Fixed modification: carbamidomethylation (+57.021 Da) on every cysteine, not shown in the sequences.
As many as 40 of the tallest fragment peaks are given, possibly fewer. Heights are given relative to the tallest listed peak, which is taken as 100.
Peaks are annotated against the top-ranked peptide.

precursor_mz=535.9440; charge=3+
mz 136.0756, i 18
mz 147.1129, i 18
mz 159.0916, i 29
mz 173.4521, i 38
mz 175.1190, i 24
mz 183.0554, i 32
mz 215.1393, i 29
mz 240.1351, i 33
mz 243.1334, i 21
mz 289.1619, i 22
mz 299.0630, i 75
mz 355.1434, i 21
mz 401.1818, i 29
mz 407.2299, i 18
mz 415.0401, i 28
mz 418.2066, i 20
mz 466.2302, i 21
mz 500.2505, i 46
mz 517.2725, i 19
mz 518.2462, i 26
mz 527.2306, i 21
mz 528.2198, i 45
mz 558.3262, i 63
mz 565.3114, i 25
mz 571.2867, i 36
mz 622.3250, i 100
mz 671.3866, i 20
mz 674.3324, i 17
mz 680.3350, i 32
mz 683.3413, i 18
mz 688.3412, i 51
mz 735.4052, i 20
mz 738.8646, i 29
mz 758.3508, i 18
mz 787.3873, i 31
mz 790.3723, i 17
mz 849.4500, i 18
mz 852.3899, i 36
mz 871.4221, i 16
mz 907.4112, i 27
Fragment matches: 147.1129 is y1, 215.1393 is a2, 243.1334 is b2, 407.2299 is y3, 558.3262 is y5-CH4SO, 622.3250 is y5, 735.4052 is y6, 849.4500 is y7, 871.4221 is b7
Best candidate: IEKEQENISQM[+15.9949]LK, 99%
Modifications: oxidation on M11
Molecular formula: C67H116N18O25S
Monoisotopic mass: 1604.8080 Da
From protein: Outer membrane autotransporter barrel domain protein (HMPREF0397_1639, D5REK4)
Residues: 56-68
Species: Fusobacterium nucleatum
Measured neutral mass: 1604.810 Da
Residues whose order the peaks leave open: I1-E2, K3-E6, S9-Q10, M11-L12

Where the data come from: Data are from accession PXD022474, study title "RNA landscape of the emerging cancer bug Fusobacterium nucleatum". Derived from Fusobacterium nucleatum subsp. nucleatum ATCC 23726. Sample conditions: strain: ATCC 23726. Protein digestion was performed with trypsin. Mass spectrometer: Orbitrap Fusion. Fragmentation method: HCD.